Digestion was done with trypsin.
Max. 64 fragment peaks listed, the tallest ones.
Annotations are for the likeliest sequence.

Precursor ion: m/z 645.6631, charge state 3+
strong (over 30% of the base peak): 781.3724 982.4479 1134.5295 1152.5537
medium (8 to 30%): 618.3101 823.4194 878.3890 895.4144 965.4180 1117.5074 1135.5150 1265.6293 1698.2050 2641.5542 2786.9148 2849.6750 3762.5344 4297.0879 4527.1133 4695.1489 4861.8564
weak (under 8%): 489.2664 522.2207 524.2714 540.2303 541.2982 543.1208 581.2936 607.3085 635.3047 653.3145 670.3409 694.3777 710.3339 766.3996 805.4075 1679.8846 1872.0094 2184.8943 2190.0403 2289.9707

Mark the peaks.
489.27 [y4], 524.27 [b5-NH3], 541.30 [b5], 618.31 [y5], 653.31 [b6-NH3], 670.34 [b6], 766.40 [b7-NH3], 781.37 [y6], 823.42 [b8-NH3], 878.39 [y7-NH3], 895.41 [y7], 965.42 [y8-NH3], 982.45 [y8], 1152.55 [y10], 1265.63 [y11]

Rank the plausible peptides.
LEIANEIGLSNYENIDK
Chance of being right: 0.99
Lower-ranked matches: none close